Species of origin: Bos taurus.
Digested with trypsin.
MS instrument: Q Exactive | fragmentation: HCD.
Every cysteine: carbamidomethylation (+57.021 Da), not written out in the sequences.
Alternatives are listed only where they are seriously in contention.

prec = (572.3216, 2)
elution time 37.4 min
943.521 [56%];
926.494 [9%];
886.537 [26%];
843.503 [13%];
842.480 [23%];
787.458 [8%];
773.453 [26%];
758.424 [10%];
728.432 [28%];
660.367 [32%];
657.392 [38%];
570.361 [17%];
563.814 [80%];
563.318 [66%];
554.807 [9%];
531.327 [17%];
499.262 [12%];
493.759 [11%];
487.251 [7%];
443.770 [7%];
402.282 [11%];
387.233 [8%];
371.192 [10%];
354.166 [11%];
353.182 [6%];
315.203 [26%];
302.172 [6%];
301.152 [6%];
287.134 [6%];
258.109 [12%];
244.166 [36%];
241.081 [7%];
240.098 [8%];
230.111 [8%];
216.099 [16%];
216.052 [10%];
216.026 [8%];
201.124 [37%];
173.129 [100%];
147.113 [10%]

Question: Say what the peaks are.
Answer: 147.113 [y_1 +K], 244.166 [y_2 +P], 315.203 [y_3 +A], 570.361 [y_6 +AAI], 657.392 [y_7 +S], 728.432 [y_8 +A], 842.480 [y_9 +N], 943.521 [y_10 +T], 201.124 [b_2 +SI], 302.172 [b_3 +T], 487.251 [b_5 +NA], 926.494 [y_10-NH3], 173.129 [a_2], 563.318 [precursor-H2O++], 563.814 [precursor-NH3++], 216.099 [int(TN)], 287.134 [int(TNA)], 301.152 [int(ASAA)]

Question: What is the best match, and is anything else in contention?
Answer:
1. SITNASAAIAPK - 99%

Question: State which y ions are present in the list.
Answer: y1, y2, y3, y6, y7, y8, y9 and y10.

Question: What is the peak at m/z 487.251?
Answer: The ion observed at m/z 487.251 is b_5. It represents the first 5 residues (SITNA), charge 1+.

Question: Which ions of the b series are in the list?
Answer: b2, b3 and b5.